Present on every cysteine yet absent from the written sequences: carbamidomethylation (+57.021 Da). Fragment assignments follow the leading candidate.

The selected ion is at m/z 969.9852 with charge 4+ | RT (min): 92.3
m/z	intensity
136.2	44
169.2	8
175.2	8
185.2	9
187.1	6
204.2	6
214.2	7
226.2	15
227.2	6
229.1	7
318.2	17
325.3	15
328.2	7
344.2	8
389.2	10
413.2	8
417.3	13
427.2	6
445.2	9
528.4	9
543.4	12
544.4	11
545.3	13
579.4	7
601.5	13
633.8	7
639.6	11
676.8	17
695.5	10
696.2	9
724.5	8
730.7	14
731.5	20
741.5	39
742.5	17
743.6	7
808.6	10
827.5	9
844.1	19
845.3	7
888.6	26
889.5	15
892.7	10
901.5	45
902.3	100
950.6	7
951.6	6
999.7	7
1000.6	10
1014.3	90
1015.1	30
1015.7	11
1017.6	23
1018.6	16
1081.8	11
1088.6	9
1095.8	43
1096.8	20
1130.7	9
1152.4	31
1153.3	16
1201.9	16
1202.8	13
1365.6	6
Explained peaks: 204.2 is y(2) +GK | 318.2 is y(3) +N | 417.3 is y(4) +V | 545.3 is y(5) +Q | 741.5 is y(7) +PV | 888.6 is y(8) +F | 1017.6 is y(9) +E | 1130.7 is y(10) +I | 579.4 is b(5) | 951.6 is b(9) | 1088.6 is b(10) +H | 695.5 is b(13)²⁺ +GPF | 808.6 is b(15)²⁺ +PE | 844.1 is b(16)²⁺ +A | 901.5 is b(17)²⁺ +D | 601.5 is b(17)³⁺ | 633.8 is b(18)³⁺ +P | 1014.3 is b(19)²⁺ +Q | 676.8 is b(19)³⁺ | 1095.8 is b(20)²⁺ +Y | 1152.4 is b(21)²⁺ +L | 1201.9 is b(22)²⁺ +V | 187.1 is y(2)-NH3 | 528.4 is y(5)-NH3 | 724.5 is y(7)-NH3 | 999.7 is y(9)-H2O | 1000.6 is y(9)-NH3 | 892.7 is b(17)-H2O²⁺ | 136.2 is imm Y | 742.5 is y(7)+i | 889.5 is y(8)+i | 1018.6 is y(9)+i
Top hit: RLGHDTSLAHGPFPEADPQYLVEDTIEFPVQVNGK [0.99]
PTMs: none | Calculated mass: 3875.9119 Da | Error: -0.0 ppm | Bond coverage: 20 of 34 | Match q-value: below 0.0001 | Observed mass: 3875.912 Da | Order not fixed by the main ion series: R1-D5, T6-A9, G11-F13, P14-E15, E23-T25, P29-V30, G34-K35

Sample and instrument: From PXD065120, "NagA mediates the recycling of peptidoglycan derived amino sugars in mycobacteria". The specimen is from Mycolicibacterium smegmatis. Sample conditions: material: whole cells; medium: Middlebrook 7H9; time: mid-exponential phase (OD600 0.8); genotype: wild type. Peptides were generated by digestion with trypsin. The data come from Orbitrap Fusion. Fragments were measured at unit resolution, so match them within 0.5 m/z.